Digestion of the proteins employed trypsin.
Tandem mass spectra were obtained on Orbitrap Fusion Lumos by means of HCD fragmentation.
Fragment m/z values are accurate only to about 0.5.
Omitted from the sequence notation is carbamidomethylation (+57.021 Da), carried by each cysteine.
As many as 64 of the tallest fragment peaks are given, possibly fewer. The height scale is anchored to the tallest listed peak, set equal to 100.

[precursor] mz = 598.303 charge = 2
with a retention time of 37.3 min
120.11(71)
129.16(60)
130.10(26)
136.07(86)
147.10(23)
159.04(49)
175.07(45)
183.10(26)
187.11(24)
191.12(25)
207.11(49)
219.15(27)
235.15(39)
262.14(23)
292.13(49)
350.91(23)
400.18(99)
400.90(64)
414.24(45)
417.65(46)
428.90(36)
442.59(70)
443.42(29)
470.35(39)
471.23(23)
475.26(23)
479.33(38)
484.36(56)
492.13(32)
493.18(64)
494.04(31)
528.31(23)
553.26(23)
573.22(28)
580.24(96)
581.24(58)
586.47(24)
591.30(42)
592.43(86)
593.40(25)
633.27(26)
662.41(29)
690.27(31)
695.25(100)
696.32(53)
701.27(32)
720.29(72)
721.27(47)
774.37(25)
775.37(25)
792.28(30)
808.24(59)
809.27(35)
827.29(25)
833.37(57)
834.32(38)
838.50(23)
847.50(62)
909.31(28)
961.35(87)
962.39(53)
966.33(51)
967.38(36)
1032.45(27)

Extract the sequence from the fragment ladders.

Precursor m/z 598.303, charge 2+, neutral mass 1194.591 Da.

y series, C-terminal end first, starting from the mass of water plus a proton (19.018):
y1 175.07: +156.05 = R
y2 262.14: +87.07 = S
y4 492.13: +229.99 = a gap that fits D + D, or E + T, or M + V (order open)
y5 591.30: +99.17 = V
y6 720.29: +128.99 = E
y7 833.37: +113.08 = L/I
y? 961.35: +127.98 = a gap that fits K/Q, or A + G (order open)
y? 1032.45: +71.10 = A
Taking the last y ion from MH+ leaves 163.15 = Y

b series (read from the N-terminus; start 1.007, a proton):
b2 235.15: +234.14 = a gap that fits A + Y, or F + S, or H + P, or M(+15.99) + S (order open)
b3 292.13: +56.98 = G

From b 292.13, y 833.37 and the neutral mass: 71.11 = A

The steps fix YAGALEV{229.99}SR, where a mass stands for residues that they leave open. L = Leu or Ile.

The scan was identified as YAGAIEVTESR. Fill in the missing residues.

Gap 229.99 -> TE (230.090)
Peptide mass: 1194.588 Da (calculated).

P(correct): 0.99
Fragment matches:
y1 175.07
a2 207.11
b2 235.15
y2 262.14
b3 292.13
y4-NH3 475.26
y4 492.13
y5-H2O 573.22
y5 591.30
y6 720.29
y7 833.37
y7 M+1 834.32
y9 961.35
y9 M+1 962.39
y10 1032.45